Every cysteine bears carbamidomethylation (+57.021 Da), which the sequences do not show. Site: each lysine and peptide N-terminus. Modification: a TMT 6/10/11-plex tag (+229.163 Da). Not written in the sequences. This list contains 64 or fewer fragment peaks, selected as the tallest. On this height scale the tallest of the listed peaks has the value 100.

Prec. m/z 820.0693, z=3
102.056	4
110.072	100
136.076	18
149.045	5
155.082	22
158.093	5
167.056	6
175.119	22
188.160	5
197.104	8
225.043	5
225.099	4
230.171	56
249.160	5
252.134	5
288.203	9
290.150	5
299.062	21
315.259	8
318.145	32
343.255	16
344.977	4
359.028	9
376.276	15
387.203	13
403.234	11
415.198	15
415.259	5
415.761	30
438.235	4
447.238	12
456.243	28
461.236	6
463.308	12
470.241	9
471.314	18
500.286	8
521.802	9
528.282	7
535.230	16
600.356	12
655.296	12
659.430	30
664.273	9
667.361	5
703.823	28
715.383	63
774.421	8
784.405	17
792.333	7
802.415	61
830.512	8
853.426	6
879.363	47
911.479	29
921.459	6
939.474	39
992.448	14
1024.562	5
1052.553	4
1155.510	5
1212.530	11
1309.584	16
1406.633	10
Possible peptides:
1) LQEDSHIPPGYISQEACER (99%)
Modifications: only the fixed ones | Molecular formula: C102[13C]4H165N28[15N]O36S | Calculated mass: 2457.1797 Da | Mass error: +2.6 ppm | Share of listed intensity explained: 74% | Cleavages seen: 16 of 18 | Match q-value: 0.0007 | Protein's organism: Mus musculus | Residues whose order the peaks leave open: A16-E18
Ion assignments:
ion	m/z
y1	175.12
y4	535.23
y5	664.27
y6	792.33
y7	879.36
y8	992.45
y9	1155.51
y10	1212.53
y11	1309.58
y11²⁺	655.30
y12	1406.63
y12²⁺	703.82
b1	343.26
b2	471.31
b3	600.36
b4	715.38
b5	802.42
b6	939.47
b6²⁺	470.24
b7	1052.55
y1-NH3	158.09
b5-H2O	784.41
b6-H2O	921.46
b6-H2O²⁺	461.24
a1	315.26
a5	774.42
a6	911.48
a7	1024.56
internal-PG	155.08
internal-SH-CO	197.10
internal-SH	225.10
internal-PPG	252.13
internal-PGY	318.15
internal-PPGY	415.20
internal-PPGYI	528.28
Imm-E	102.06
Imm-H	110.07
Imm-Y	136.08
tag ion	230.17

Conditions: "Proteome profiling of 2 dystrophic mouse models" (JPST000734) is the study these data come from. Source species: Mus musculus. Conditions of this sample: strain: C57BL/6 background; material: tibialis anterior muscle; health: mixed: healthy and Duchenne muscular dystrophy models; multiplexed genotypes: wild type, mdx, mdx52 (3 mice each); fraction: IEF fraction 40. Digestion: trypsin. Acquisition: HCD on Q Exactive.